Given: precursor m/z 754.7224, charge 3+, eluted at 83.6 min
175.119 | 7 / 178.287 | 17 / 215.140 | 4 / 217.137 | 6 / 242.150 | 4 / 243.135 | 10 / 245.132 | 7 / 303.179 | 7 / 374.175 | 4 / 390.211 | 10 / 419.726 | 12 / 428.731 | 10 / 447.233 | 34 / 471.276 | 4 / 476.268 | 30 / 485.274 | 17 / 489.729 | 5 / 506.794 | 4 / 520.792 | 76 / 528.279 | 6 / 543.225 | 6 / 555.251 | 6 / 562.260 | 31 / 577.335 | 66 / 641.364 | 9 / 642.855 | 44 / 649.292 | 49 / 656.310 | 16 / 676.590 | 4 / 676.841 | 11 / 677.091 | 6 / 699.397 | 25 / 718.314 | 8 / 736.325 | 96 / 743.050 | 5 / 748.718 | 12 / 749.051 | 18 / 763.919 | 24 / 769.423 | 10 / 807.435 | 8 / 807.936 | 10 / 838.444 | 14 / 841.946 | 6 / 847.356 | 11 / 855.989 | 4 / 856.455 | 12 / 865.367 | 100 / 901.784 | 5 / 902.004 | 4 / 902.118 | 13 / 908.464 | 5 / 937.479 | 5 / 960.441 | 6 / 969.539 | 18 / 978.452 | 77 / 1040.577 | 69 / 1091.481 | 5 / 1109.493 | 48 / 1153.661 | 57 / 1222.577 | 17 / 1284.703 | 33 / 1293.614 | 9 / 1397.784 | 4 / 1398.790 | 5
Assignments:
175.119 y1
303.179 y2
390.211 y3
447.233 y4
562.260 y5
649.292 y6
736.325 y7
865.367 y8
978.452 y9
489.729 y9^2
1109.493 y10
555.251 y10^2
1222.577 y11
1293.614 y12
528.279 b4
641.364 b5
769.423 b6
856.455 b7
428.731 b7^2
969.539 b8
485.274 b8^2
1040.577 b9
520.792 b9^2
1153.661 b10
577.335 b10^2
1284.703 b11
642.855 b11^2
1397.784 b12
699.397 b12^2
763.919 b13^2
807.435 b14^2
908.464 b16^2
718.314 y7-18
847.356 y8-18
960.441 y9-18
1091.481 y10-18
838.444 b7-18
419.726 b7-18^2
476.268 b8-18^2
841.946 b15-18^2
748.718 p-18^3
749.051 p-17^3
215.140 internal EI-28
217.137 internal LM-28
242.150 internal LQ
243.135 internal EI
245.132 internal LM
374.175 internal MLE
807.936 b14^2 isotope
1398.790 b12 isotope
Best candidate: REEILQSLALMLESSDGSQR 99%
PTMs: none | Calculated mass: 2261.1322 Da | Precursor error: +5.8 ppm | Cleavages seen: 16 of 19 | Observed mass: 2261.145 Da | Order not shown by the fragments: R1-I4

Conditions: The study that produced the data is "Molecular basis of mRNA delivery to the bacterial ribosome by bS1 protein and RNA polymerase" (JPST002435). Species sampled: Escherichia coli. Conditions of this sample: fraction: peptide SEC fraction 8. The digestion used trypsin. Fragmentation by HCD; spectra measured on Orbitrap Fusion Lumos.